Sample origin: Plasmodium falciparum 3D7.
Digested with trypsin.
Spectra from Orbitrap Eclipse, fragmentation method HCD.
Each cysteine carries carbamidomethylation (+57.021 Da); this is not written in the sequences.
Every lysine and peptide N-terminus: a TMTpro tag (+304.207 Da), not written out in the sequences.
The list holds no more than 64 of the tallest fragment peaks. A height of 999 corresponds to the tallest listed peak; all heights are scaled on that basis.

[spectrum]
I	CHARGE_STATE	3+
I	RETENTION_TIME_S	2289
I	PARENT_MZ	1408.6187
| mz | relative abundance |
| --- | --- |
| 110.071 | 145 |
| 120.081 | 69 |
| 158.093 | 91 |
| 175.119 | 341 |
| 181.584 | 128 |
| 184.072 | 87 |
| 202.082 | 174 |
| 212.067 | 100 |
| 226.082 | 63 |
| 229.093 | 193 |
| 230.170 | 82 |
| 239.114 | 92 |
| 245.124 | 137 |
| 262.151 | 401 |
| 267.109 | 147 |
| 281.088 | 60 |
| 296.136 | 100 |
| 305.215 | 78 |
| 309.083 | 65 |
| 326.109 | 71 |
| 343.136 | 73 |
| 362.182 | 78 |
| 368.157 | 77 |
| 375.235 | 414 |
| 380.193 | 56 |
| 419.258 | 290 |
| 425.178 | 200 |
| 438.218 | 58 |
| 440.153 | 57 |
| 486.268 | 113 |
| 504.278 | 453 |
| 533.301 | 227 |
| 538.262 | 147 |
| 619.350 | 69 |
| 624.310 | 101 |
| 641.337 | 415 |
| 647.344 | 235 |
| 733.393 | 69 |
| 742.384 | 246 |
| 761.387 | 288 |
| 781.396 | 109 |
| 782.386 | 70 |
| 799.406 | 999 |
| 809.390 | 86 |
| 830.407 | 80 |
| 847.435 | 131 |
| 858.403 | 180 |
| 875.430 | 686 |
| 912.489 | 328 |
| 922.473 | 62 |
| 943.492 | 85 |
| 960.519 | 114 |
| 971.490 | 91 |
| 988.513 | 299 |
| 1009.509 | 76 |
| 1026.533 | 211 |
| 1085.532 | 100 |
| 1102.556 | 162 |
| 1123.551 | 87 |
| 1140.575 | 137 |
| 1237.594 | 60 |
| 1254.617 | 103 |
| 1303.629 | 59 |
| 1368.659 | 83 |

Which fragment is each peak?
y1: 175.119
y2: 262.151
y3: 375.235
y4: 504.278
y5: 641.337
y6: 742.384
y7: 799.406
y8: 912.489
y9: 1026.533
y10: 1140.575
y11: 1254.617
y12: 1368.659
b1: 419.258
b2: 533.301
b3: 647.344
b4: 761.387
b5: 875.430
b6: 988.513
b7: 1102.556
b9: 1303.629
y1-NH3: 158.093
y2-NH3: 245.124
y4-H2O: 486.268
y5-NH3: 624.310
y7-H2O: 781.396
y7-NH3: 782.386
y9-NH3: 1009.509
y10-NH3: 1123.551
y11-NH3: 1237.594
b5-NH3: 858.403
b6-NH3: 971.490
b7-NH3: 1085.532
a3: 619.350
a4: 733.393
a5: 847.435
a6: 960.519
internal NS-H2O: 184.072
internal NS: 202.082
internal NN: 229.093
internal TH: 239.114
internal HE: 267.109
internal GTH: 296.136
internal NNN: 343.136
internal HEI-H2O: 362.182
internal THE: 368.157
internal HEI: 380.193
internal GTHE: 425.178
immonium H: 110.071
immonium F: 120.081
intact tag: 305.215

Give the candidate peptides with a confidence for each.
NNNNNINSNSSSNSNNFDDEQNNNNNNIGTHEISR, 99%

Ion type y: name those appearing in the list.
y1, y2, y3, y4, y5, y6, y7, y8, y9, y10, y11 and y12.

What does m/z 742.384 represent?
Ion: y6. m/z: 742.384. Corresponds to the last 6 residues (THEISR), charge 1+.